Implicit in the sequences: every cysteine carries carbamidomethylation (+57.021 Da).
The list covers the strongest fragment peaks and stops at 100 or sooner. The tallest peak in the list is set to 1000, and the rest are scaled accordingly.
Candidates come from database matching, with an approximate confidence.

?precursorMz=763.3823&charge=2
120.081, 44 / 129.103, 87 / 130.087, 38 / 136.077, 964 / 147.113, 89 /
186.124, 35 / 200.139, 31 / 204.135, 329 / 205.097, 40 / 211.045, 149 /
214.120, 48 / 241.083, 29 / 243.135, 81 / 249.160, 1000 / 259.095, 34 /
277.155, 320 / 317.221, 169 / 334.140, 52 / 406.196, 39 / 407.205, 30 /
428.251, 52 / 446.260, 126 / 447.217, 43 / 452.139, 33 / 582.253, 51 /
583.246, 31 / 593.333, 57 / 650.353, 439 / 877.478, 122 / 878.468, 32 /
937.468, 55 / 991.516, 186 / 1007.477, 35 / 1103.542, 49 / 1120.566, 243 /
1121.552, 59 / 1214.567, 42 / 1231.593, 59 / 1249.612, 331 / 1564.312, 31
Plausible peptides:
  YLEENNLGFEIGK (high, 99%)
Theoretical neutral mass: 1524.7460 Da; Precursor mass error: +2.6 ppm; Bonds covered: 10 of 12; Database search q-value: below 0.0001; Protein match: Peptidase, T4 family (BruAb2_0832, Q577F9); Position in protein: 88-100; Precursor neutral mass: 1524.750 Da
Annotated peaks: 120.081 -> imm(F) | 129.103 -> y1-H2O | 130.087 -> y1-NH3 | 136.077 -> imm(Y) | 147.113 -> y1 | 186.124 -> y2-H2O | 204.135 -> y2 | 205.097 -> int. GF | 241.083 -> int. EE-H2O | 243.135 -> int. LE | 249.160 -> a2 | 259.095 -> int. EE | 277.155 -> b2 | 317.221 -> y3 | 334.140 -> int. GFE | 406.196 -> b3 | 428.251 -> y4-H2O | 446.260 -> y4 | 593.333 -> y5 | 650.353 -> y6 | 877.478 -> y8 | 991.516 -> y9 | 1103.542 -> y10-NH3 | 1120.566 -> y10 | 1231.593 -> y11-H2O | 1249.612 -> y11

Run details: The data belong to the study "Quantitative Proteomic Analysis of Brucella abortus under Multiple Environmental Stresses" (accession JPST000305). organism=Brucella abortus. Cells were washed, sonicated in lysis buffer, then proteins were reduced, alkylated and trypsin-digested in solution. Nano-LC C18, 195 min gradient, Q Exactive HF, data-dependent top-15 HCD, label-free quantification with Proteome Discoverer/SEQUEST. Sample details: strain: 104-M; material: cells. Digestion was done with trypsin.